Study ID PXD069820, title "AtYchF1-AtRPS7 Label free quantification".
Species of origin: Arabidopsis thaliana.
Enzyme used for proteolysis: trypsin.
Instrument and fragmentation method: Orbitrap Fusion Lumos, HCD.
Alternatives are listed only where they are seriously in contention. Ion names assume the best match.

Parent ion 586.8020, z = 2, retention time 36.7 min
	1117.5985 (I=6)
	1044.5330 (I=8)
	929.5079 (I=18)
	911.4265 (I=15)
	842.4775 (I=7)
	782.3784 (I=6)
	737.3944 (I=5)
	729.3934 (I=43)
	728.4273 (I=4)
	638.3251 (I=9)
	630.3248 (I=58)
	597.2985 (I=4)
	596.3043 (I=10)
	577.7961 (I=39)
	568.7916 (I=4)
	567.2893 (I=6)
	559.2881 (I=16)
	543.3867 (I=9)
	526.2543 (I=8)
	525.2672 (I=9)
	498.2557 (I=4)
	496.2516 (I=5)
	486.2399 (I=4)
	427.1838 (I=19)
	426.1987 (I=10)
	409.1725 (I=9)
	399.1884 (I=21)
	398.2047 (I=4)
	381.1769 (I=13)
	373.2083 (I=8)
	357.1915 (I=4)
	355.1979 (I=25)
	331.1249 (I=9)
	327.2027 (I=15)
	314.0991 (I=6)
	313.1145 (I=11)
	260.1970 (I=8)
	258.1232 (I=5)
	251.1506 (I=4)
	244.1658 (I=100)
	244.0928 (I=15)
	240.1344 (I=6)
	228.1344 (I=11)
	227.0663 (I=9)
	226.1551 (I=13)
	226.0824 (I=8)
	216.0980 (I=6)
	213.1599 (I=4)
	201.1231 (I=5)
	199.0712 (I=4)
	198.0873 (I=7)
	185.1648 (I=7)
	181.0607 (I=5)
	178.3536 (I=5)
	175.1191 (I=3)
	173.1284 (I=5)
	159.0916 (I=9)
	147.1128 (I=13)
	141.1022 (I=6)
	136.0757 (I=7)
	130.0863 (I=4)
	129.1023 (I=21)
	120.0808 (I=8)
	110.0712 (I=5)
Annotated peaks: 147.1128 -> y1 +K; 244.1658 -> y2 +P; 373.2083 -> y3 +E; 559.2881 -> y4 +W; 630.3248 -> y5 +A; 729.3934 -> y6 +V; 842.4775 -> y7 +L; 929.5079 -> y8 +S; 1044.5330 -> y9 +D; 244.0928 -> b2 +QD; 331.1249 -> b3 +S; 129.1023 -> y1-18; 130.0863 -> y1-17; 226.1551 -> y2-18; 355.1979 -> y3-18; 226.0824 -> b2-18; 227.0663 -> b2-17; 313.1145 -> b3-18; 314.0991 -> b3-17; 426.1987 -> b4-18; 427.1838 -> b4-17; 525.2672 -> b5-18; 526.2543 -> b5-17; 596.3043 -> b6-18; 782.3784 -> b7-18; 911.4265 -> b8-18; 216.0980 -> a2; 577.7961 -> p-18^2; 173.1284 -> int(SL-28); 185.1648 -> int(LV-28); 201.1231 -> int(SL); 213.1599 -> int(LV); 258.1232 -> int(AW); 357.1915 -> int(VAW); 159.0916 -> W immonium
Ranked matches:
  QDSLVAWEPK, near certain, 99%
Mods: none
Explained intensity: 73%
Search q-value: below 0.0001
Precursor neutral mass: 1171.589 Da
Order not fixed by the main ion series: none